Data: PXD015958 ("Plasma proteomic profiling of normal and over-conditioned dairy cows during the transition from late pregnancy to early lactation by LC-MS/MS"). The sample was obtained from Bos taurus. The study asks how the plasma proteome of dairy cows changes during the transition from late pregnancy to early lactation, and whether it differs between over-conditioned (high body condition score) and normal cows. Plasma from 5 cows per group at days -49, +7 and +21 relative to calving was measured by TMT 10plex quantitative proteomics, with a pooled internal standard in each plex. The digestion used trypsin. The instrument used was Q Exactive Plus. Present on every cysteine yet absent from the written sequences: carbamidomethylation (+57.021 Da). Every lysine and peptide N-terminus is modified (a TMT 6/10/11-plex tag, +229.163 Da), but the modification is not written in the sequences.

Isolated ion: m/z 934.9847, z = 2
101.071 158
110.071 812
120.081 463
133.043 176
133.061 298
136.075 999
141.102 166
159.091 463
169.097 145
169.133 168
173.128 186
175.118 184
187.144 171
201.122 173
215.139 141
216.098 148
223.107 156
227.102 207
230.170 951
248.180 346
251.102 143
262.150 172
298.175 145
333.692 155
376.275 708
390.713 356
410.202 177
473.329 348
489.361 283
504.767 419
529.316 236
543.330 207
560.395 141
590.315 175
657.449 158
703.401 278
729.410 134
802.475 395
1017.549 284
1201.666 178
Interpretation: LSCLVTNLASYDGLN [80%]; or none of these [20%]
Observed mass: 1867.955 Da
Assigned peaks: {"133.043": "immonium C(cam)", "133.061": "y1", "136.075": "immonium Y", "230.170": "cleaved tag", "590.315": "b3", "703.401": "b4", "802.475": "b5", "1017.549": "b7", "1201.666": "b9"}